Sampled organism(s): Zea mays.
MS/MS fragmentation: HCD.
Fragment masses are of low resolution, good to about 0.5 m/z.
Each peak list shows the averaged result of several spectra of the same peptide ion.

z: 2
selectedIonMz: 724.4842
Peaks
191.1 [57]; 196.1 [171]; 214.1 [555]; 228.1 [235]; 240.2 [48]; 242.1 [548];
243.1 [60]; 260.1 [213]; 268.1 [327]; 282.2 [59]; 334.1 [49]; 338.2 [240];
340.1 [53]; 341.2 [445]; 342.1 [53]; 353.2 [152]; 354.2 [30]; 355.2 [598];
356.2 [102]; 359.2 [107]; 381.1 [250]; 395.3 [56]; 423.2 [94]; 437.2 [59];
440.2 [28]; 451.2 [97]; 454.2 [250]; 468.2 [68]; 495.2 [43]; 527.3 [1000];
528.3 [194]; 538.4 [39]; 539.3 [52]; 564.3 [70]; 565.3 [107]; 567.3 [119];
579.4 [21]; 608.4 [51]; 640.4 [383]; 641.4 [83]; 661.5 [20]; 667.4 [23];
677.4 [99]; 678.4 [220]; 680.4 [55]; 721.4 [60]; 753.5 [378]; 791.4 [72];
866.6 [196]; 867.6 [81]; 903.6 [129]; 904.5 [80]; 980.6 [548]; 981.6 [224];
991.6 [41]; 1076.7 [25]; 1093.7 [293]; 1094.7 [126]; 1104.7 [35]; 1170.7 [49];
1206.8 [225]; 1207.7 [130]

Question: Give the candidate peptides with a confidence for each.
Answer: QLLINLLLPAVIK (near certain, 99%)

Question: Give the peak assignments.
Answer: y2 (260.1); y3 (359.2); y5 (527.3); y6 (640.4); y7 (753.5); y8 (866.6); y9 (980.6); y10 (1093.7); y11 (1206.8); b2 (242.1); b3 (355.2); b4 (468.2); y3-H2O (341.2); y10-NH3 (1076.7); b3-NH3 (338.2); b4-NH3 (451.2); b5-H2O (564.3); b5-NH3 (565.3); b6-H2O (677.4); b6-NH3 (678.4); b7-NH3 (791.4); b8-H2O (903.6); b11-H2O (1170.7); a2 (214.1); a4 (440.2); a6 (667.4); b3 iso1 (356.2); y5 iso1 (528.3); y6 iso1 (641.4); y8 iso1 (867.6); y9 iso1 (981.6); y10 iso1 (1094.7); y11 iso1 (1207.7)

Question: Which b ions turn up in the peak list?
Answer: b2, b3 and b4.

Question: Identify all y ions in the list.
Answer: y2, y3, y5, y6, y7, y8, y9, y10 and y11.

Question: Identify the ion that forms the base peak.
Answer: The signal at m/z 527.3 corresponds to y5, namely the last 5 residues (PAVIK), charge 1+.